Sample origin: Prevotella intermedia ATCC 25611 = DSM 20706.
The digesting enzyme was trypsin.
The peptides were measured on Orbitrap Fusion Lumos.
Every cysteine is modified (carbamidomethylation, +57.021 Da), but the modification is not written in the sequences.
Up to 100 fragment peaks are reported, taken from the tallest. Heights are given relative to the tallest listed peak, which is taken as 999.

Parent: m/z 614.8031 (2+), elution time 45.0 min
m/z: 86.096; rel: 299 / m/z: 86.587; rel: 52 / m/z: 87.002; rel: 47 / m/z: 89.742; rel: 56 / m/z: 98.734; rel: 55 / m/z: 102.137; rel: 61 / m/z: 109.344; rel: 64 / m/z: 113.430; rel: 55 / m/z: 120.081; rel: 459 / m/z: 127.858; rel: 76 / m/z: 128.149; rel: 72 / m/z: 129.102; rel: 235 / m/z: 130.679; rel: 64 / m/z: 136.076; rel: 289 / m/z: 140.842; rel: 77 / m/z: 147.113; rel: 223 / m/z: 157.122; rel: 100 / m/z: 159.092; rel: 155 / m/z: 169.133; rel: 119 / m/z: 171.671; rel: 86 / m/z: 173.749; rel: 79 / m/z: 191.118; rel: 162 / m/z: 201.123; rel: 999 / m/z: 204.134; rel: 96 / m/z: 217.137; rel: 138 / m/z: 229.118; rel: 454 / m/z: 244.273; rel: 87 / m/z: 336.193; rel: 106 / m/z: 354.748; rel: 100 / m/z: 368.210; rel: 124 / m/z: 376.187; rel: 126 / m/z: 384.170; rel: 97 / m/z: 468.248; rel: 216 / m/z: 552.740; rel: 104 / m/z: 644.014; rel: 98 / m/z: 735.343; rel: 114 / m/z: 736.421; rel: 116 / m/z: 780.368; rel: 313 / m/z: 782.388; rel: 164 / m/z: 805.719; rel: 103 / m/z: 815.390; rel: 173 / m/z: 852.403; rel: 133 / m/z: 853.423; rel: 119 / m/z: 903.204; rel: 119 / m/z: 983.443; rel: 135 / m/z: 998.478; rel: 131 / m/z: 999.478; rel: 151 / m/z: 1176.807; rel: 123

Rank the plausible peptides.
DIFAWQYTGK (0.99)

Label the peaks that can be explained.
86.096 immonium L/I, 120.081 immonium F, 129.102 y(1)-H2O, 136.076 immonium Y, 147.113 y(1), 159.092 immonium W, 201.123 a(2), 204.134 y(2), 229.118 b(2), 376.187 b(3), 468.248 y(4), 782.388 y(6), 853.423 y(7)

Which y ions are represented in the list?
y1, y2, y4, y6 and y7.

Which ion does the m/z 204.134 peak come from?
m/z 204.134 corresponds to y(2), i.e. the last 2 residues (GK), charge 1+.

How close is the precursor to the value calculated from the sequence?
A theoretical m/z of 614.8035 puts the error at -0.6 ppm.